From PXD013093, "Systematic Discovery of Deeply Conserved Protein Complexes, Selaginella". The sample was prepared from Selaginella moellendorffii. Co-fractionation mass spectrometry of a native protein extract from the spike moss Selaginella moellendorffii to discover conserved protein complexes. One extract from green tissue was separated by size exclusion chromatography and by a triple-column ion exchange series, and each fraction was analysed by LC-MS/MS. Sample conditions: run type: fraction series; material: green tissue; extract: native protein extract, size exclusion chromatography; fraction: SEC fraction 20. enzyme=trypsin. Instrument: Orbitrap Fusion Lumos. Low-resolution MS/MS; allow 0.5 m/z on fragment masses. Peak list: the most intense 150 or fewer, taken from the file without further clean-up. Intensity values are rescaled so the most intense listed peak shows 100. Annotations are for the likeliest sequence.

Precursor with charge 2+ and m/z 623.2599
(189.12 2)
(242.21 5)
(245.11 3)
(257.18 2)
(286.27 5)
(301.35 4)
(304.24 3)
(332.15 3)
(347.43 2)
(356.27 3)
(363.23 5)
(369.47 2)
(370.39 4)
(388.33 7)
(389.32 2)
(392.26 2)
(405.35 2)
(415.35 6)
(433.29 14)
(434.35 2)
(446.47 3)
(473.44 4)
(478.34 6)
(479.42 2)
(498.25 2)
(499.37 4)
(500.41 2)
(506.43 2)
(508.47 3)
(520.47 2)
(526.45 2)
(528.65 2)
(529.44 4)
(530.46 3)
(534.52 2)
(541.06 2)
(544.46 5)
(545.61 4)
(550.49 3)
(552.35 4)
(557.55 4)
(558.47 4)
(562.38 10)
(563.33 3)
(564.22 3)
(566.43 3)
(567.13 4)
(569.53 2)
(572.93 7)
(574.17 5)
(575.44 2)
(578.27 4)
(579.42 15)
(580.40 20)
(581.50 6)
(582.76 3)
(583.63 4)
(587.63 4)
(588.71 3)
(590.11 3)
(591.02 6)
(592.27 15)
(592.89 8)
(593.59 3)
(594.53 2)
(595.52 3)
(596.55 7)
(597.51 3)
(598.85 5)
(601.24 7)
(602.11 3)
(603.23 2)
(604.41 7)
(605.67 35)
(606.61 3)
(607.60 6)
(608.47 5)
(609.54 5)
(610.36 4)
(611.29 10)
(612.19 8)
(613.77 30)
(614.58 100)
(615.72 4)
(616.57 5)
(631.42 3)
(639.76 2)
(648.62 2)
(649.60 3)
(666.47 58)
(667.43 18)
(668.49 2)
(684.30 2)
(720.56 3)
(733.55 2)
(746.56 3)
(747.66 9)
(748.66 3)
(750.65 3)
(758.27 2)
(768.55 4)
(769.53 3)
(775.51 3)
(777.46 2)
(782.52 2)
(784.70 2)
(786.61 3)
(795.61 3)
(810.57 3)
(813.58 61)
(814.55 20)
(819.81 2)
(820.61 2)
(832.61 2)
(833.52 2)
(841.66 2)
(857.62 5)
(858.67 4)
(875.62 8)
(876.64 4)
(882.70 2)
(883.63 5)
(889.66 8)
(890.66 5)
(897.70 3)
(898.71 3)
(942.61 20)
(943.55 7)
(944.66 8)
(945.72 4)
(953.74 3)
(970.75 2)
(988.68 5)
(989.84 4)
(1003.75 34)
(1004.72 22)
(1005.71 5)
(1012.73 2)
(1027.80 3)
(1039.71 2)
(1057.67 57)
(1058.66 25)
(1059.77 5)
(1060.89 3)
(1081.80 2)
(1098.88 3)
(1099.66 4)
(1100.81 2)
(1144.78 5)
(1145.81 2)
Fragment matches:
478.34 → y4
579.42 → y5 +T
666.47 → y6 +S
813.58 → y7 +F
942.61 → y8 +E
1057.67 → y9 +D
304.24 → b3 +TSD
433.29 → b4 +E
580.40 → b5 +F
667.43 → b6 +S
768.55 → b7 +T
1099.66 → b10 +DSE
286.27 → b3-H2O
415.35 → b4-H2O
405.35 → a4
562.38 → b5-H2O or y5-NH3
614.58 → p-H2O(2+)
434.35 → b4 M+1
479.42 → y4 M+1
581.50 → b5 M+1
668.49 → b6 M+1
814.55 → y7 M+1
943.55 → y8 M+1
1058.66 → y9 M+1
1100.81 → b10 M+1
Interpretation: TSDEFSTDSEK
Chance of being right: 0.99
Runners-up: none close
Elemental formula: C50H76N12O25
Calculated mass: 1244.5045 Da
Error: +0.6 ppm
Intensity explained: 45%
Organism: Selaginella moellendorffii
Observed mass: 1244.505 Da
Residues the ladder does not order: T1-S2, D8-E10